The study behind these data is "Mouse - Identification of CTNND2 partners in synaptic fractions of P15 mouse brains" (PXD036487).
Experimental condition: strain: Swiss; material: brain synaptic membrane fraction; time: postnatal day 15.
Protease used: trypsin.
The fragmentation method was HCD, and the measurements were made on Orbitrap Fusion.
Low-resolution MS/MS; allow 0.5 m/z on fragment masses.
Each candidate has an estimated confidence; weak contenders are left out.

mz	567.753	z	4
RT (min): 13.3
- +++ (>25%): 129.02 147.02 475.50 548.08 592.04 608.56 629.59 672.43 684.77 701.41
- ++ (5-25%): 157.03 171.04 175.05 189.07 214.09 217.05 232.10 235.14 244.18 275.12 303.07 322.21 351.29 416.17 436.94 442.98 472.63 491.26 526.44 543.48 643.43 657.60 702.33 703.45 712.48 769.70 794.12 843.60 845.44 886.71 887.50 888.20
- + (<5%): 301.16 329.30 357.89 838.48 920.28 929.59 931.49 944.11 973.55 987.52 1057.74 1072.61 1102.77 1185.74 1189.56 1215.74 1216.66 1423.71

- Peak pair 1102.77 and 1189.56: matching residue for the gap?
  The separation is 86.79, consistent with serine (S) at residue mass 87.03.

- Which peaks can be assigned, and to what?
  {"175.05": "y1 +R", "643.43": "y5", "322.21": "y5++", "357.89": "y6++ +A", "987.52": "y9 +DGT", "1102.77": "y10 +D", "1189.56": "y11 +S", "442.98": "y12+++ +H", "1423.71": "y13 +P", "475.50": "y13+++", "838.48": "y15++ +HD", "920.28": "y16++ +Y", "684.77": "y19+++ +GGV", "217.05": "b2 +SE", "845.44": "b8", "189.07": "a2", "436.94": "y8++ or y12-H2O+++", "712.48": "y13++ or b7-H2O"}

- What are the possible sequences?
  - SEGGVYHDPHSDDGTAPKENR [firm, 99%]

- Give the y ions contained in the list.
  y1, y5, y6, y9, y10, y11, y12, y13, y15, y16 and y19.

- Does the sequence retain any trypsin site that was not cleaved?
  1 in total, after K18.

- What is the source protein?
  Cyclin-dependent kinase-like 5 (Cdkl5, Q3UTQ8), residues 681 to 701.

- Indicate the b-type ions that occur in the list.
  b2 and b8.